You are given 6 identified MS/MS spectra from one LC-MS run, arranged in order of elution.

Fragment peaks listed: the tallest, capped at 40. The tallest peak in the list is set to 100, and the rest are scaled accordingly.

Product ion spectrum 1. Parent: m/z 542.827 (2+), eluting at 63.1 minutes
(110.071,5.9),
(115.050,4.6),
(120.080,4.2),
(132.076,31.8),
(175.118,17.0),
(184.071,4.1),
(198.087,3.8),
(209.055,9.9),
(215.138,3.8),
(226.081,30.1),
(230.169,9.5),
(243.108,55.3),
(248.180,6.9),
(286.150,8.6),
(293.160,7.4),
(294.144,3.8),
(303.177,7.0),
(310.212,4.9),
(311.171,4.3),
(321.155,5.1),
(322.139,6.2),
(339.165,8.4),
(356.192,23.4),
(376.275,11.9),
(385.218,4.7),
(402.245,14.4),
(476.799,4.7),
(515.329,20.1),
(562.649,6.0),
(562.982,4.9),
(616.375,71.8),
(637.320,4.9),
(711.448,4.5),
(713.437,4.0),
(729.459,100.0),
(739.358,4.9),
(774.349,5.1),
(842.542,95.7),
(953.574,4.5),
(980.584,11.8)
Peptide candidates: {"NQLLTLVQR": "99%"}
Modified residues: none
Backbone bonds with an ion: 7 of 8
Observed mass: 1083.639 Da
Labelled peaks:
(110.071,5.9) n/a,
(115.050,4.6) n/a,
(120.080,4.2) n/a,
(132.076,31.8) n/a,
(175.118,17.0) y1+,
(184.071,4.1) n/a,
(198.087,3.8) n/a,
(209.055,9.9) n/a,
(215.138,3.8) int(LT),
(226.081,30.1) b2-NH3+,
(230.169,9.5) n/a,
(243.108,55.3) b2+,
(248.180,6.9) n/a,
(286.150,8.6) y2-NH3+,
(293.160,7.4) n/a,
(294.144,3.8) n/a,
(303.177,7.0) y2+,
(310.212,4.9) n/a,
(311.171,4.3) n/a,
(321.155,5.1) n/a,
(322.139,6.2) n/a,
(339.165,8.4) b3-NH3+,
(356.192,23.4) b3+,
(376.275,11.9) n/a,
(385.218,4.7) y3-NH3+,
(402.245,14.4) y3+,
(476.799,4.7) y8-H2O++,
(515.329,20.1) y4+,
(562.649,6.0) n/a,
(562.982,4.9) n/a,
(616.375,71.8) y5+,
(637.320,4.9) n/a,
(711.448,4.5) y6-H2O+,
(713.437,4.0) n/a,
(729.459,100.0) y6+,
(739.358,4.9) n/a,
(774.349,5.1) n/a,
(842.542,95.7) y7+,
(953.574,4.5) y8-NH3+,
(980.584,11.8) n/a

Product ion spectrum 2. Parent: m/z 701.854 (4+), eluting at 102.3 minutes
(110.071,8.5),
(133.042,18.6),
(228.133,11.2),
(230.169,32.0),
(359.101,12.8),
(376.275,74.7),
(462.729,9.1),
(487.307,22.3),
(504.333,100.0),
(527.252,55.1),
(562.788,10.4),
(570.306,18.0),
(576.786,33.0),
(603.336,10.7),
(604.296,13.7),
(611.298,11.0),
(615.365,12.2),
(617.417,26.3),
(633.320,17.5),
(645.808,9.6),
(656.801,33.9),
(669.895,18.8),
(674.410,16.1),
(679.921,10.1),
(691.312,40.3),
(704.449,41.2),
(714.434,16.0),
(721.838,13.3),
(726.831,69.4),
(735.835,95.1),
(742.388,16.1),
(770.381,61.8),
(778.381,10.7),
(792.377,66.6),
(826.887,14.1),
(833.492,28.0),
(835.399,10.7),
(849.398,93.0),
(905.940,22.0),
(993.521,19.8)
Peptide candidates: {"[TMT6plex]-GQMSHPGEVC[Carbamidomethyl]SALNLC[Carbamidomethyl]ESLQK[TMT6plex] via the M+1 peak": "99%"}
Modified residues: a TMT 6/10/11-plex tag on the N-terminus, carbamidomethylation on C10, carbamidomethylation on C16 and a TMT 6/10/11-plex tag on K21
Backbone bonds with an ion: 15 of 20
Observed mass: 2803.387 Da (M+1 peak)
Labelled peaks:
(110.071,8.5) immonium H,
(133.042,18.6) immonium C(cam),
(228.133,11.2) int(LN),
(230.169,32.0) tag ion,
(359.101,12.8) n/a,
(376.275,74.7) y1+,
(462.729,9.1) b7++,
(487.307,22.3) y2-NH3+,
(504.333,100.0) y2+,
(527.252,55.1) b8++,
(562.788,10.4) n/a,
(570.306,18.0) n/a,
(576.786,33.0) b9++,
(603.336,10.7) n/a,
(604.296,13.7) n/a,
(611.298,11.0) n/a,
(615.365,12.2) n/a,
(617.417,26.3) y3+,
(633.320,17.5) b4+,
(645.808,9.6) n/a,
(656.801,33.9) b10++,
(669.895,18.8) n/a,
(674.410,16.1) n/a,
(679.921,10.1) n/a,
(691.312,40.3) b11-H2O++,
(704.449,41.2) y4+,
(714.434,16.0) n/a,
(721.838,13.3) n/a,
(726.831,69.4) b12-H2O++,
(735.835,95.1) b12++,
(742.388,16.1) a5+,
(770.381,61.8) b5+,
(778.381,10.7) n/a,
(792.377,66.6) b13++,
(826.887,14.1) n/a,
(833.492,28.0) y5+,
(835.399,10.7) n/a,
(849.398,93.0) b14++,
(905.940,22.0) b15++,
(993.521,19.8) y6+

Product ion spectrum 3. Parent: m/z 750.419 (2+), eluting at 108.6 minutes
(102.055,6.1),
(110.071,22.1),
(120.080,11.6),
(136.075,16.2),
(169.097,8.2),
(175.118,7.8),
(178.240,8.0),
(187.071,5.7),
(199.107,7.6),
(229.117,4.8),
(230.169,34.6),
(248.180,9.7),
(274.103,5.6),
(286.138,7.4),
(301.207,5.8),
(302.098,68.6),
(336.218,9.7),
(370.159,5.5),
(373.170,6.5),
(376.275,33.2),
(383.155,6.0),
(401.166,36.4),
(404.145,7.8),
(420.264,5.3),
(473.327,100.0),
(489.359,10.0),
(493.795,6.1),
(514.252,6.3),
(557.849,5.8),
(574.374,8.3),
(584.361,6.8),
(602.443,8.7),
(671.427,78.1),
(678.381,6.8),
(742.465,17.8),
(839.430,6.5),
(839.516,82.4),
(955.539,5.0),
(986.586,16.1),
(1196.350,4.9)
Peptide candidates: {"DGEVIFPAPTPK[TMT6plex]": "99%"}
Modified residues: a TMT 6/10/11-plex tag on K12
Backbone bonds with an ion: 9 of 11
Observed mass: 1498.823 Da
Labelled peaks:
(102.055,6.1) immonium E,
(110.071,22.1) n/a,
(120.080,11.6) immonium F,
(136.075,16.2) n/a,
(169.097,8.2) int(PA),
(175.118,7.8) n/a,
(178.240,8.0) n/a,
(187.071,5.7) int(GE),
(199.107,7.6) int(PT),
(229.117,4.8) int(EV),
(230.169,34.6) tag ion,
(248.180,9.7) n/a,
(274.103,5.6) a3+,
(286.138,7.4) int(GEV),
(301.207,5.8) n/a,
(302.098,68.6) b3+,
(336.218,9.7) n/a,
(370.159,5.5) n/a,
(373.170,6.5) a4+,
(376.275,33.2) y1+,
(383.155,6.0) b4-H2O+,
(401.166,36.4) b4+,
(404.145,7.8) n/a,
(420.264,5.3) y6++,
(473.327,100.0) y2+,
(489.359,10.0) n/a,
(493.795,6.1) y7++,
(514.252,6.3) b5+,
(557.849,5.8) n/a,
(574.374,8.3) y3+,
(584.361,6.8) n/a,
(602.443,8.7) n/a,
(671.427,78.1) y4+,
(678.381,6.8) n/a,
(742.465,17.8) y5+,
(839.430,6.5) n/a,
(839.516,82.4) y6+,
(955.539,5.0) n/a,
(986.586,16.1) y7+,
(1196.350,4.9) n/a

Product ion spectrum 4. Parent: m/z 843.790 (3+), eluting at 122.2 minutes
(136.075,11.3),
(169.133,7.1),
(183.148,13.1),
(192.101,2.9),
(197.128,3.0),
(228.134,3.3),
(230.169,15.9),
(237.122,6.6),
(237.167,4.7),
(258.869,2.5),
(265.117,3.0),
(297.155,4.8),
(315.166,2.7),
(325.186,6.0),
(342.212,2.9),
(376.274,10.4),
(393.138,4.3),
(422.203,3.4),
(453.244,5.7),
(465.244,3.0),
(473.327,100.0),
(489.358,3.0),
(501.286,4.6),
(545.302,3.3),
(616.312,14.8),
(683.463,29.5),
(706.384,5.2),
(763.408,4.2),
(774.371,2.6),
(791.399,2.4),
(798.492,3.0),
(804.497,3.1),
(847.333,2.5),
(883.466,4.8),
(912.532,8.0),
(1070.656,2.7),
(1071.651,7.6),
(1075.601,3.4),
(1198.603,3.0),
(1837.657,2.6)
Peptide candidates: {"YTPVQQGPVGINVTYGGDPIPK[TMT6plex]": "90%"}
Modified residues: a TMT 6/10/11-plex tag on K22
Backbone bonds with an ion: 8 of 21
Observed mass: 2528.348 Da
Labelled peaks:
(136.075,11.3) immonium Y,
(169.133,7.1) int(PV-CO),
(183.148,13.1) n/a,
(192.101,2.9) n/a,
(197.128,3.0) int(PV),
(228.134,3.3) int(VQ),
(230.169,15.9) tag ion,
(237.122,6.6) a2+,
(237.167,4.7) y2++,
(258.869,2.5) n/a,
(265.117,3.0) b2+,
(297.155,4.8) int(NVT-H2O),
(315.166,2.7) int(NVT),
(325.186,6.0) int(PVQ),
(342.212,2.9) n/a,
(376.274,10.4) y1+,
(393.138,4.3) int(YGGD),
(422.203,3.4) n/a,
(453.244,5.7) int(PVQQ),
(465.244,3.0) n/a,
(473.327,100.0) y2+,
(489.358,3.0) n/a,
(501.286,4.6) n/a,
(545.302,3.3) n/a,
(616.312,14.8) n/a,
(683.463,29.5) y4+,
(706.384,5.2) n/a,
(763.408,4.2) n/a,
(774.371,2.6) b7+,
(791.399,2.4) n/a,
(798.492,3.0) y5+,
(804.497,3.1) n/a,
(847.333,2.5) n/a,
(883.466,4.8) n/a,
(912.532,8.0) y7+,
(1070.656,2.7) n/a,
(1071.651,7.6) n/a,
(1075.601,3.4) y8+,
(1198.603,3.0) n/a,
(1837.657,2.6) n/a

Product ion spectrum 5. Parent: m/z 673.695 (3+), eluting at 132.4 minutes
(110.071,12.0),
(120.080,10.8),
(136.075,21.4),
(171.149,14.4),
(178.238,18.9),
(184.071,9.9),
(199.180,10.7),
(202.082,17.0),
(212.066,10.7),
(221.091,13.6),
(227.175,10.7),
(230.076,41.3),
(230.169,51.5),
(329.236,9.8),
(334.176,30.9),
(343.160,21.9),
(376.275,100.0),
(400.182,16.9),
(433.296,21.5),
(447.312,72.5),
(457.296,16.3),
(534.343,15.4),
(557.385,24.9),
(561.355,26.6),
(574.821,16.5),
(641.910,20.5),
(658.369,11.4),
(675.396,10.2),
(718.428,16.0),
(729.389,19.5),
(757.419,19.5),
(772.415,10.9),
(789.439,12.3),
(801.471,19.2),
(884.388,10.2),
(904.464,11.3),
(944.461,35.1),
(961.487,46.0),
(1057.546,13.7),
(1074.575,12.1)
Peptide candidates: {"NDLGVGYLLIGDNNNAK[TMT6plex]": "99%"}
Modified residues: a TMT 6/10/11-plex tag on K17
Backbone bonds with an ion: 11 of 16
Observed mass: 2018.063 Da
Labelled peaks:
(110.071,12.0) n/a,
(120.080,10.8) n/a,
(136.075,21.4) immonium Y,
(171.149,14.4) n/a,
(178.238,18.9) n/a,
(184.071,9.9) n/a,
(199.180,10.7) int(LL-CO),
(202.082,17.0) a2+,
(212.066,10.7) b2-H2O+,
(221.091,13.6) int(GY),
(227.175,10.7) int(LL),
(230.076,41.3) b2+,
(230.169,51.5) tag ion,
(329.236,9.8) n/a,
(334.176,30.9) int(GYL),
(343.160,21.9) b3+,
(376.275,100.0) y1+,
(400.182,16.9) b4+,
(433.296,21.5) n/a,
(447.312,72.5) y2+,
(457.296,16.3) n/a,
(534.343,15.4) n/a,
(557.385,24.9) n/a,
(561.355,26.6) y3+,
(574.821,16.5) n/a,
(641.910,20.5) n/a,
(658.369,11.4) y4-NH3+,
(675.396,10.2) y4+,
(718.428,16.0) n/a,
(729.389,19.5) n/a,
(757.419,19.5) n/a,
(772.415,10.9) y5-NH3+,
(789.439,12.3) y5+,
(801.471,19.2) n/a,
(884.388,10.2) n/a,
(904.464,11.3) y6+,
(944.461,35.1) y7-NH3+,
(961.487,46.0) y7+,
(1057.546,13.7) y8-NH3+,
(1074.575,12.1) y8+

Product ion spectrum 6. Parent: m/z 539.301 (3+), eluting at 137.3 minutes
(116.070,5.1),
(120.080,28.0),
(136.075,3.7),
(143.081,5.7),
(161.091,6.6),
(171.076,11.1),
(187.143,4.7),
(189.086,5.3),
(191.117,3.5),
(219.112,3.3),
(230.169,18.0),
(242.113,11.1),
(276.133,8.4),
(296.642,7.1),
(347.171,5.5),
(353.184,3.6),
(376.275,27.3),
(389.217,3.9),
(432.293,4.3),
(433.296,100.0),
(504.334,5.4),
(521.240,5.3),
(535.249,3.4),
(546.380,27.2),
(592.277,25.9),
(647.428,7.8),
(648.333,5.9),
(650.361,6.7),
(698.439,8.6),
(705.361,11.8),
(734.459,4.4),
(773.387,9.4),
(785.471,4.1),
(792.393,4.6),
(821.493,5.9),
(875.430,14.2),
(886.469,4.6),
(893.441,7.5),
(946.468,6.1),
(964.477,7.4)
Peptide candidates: {"STAFQLFSSTLGK[TMT6plex]": "99%"}
Modified residues: a TMT 6/10/11-plex tag on K13
Backbone bonds with an ion: 9 of 12
Observed mass: 1614.881 Da
Labelled peaks:
(116.070,5.1) n/a,
(120.080,28.0) immonium F,
(136.075,3.7) n/a,
(143.081,5.7) n/a,
(161.091,6.6) a2+,
(171.076,11.1) b2-H2O+,
(187.143,4.7) n/a,
(189.086,5.3) b2+,
(191.117,3.5) int(AF-CO),
(219.112,3.3) int(AF),
(230.169,18.0) tag ion,
(242.113,11.1) b3-H2O+,
(276.133,8.4) int(FQ),
(296.642,7.1) n/a,
(347.171,5.5) int(AFQ),
(353.184,3.6) n/a,
(376.275,27.3) y1+,
(389.217,3.9) int(FQL),
(432.293,4.3) n/a,
(433.296,100.0) y2+,
(504.334,5.4) n/a,
(521.240,5.3) n/a,
(535.249,3.4) b5+,
(546.380,27.2) y3+,
(592.277,25.9) n/a,
(647.428,7.8) y4+,
(648.333,5.9) b6+,
(650.361,6.7) n/a,
(698.439,8.6) n/a,
(705.361,11.8) n/a,
(734.459,4.4) y5+,
(773.387,9.4) n/a,
(785.471,4.1) n/a,
(792.393,4.6) n/a,
(821.493,5.9) y6+,
(875.430,14.2) n/a,
(886.469,4.6) n/a,
(893.441,7.5) n/a,
(946.468,6.1) n/a,
(964.477,7.4) n/a

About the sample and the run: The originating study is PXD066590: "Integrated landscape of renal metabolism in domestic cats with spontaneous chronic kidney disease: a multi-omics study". The sample derives from Felis catus. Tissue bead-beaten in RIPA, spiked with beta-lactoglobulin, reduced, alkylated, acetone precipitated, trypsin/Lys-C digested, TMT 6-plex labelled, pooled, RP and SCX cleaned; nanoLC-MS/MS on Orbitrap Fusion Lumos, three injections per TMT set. Sample conditions: material: kidney cortex. Cleaved with trypsin. Tandem mass spectra were obtained on Orbitrap Fusion Lumos.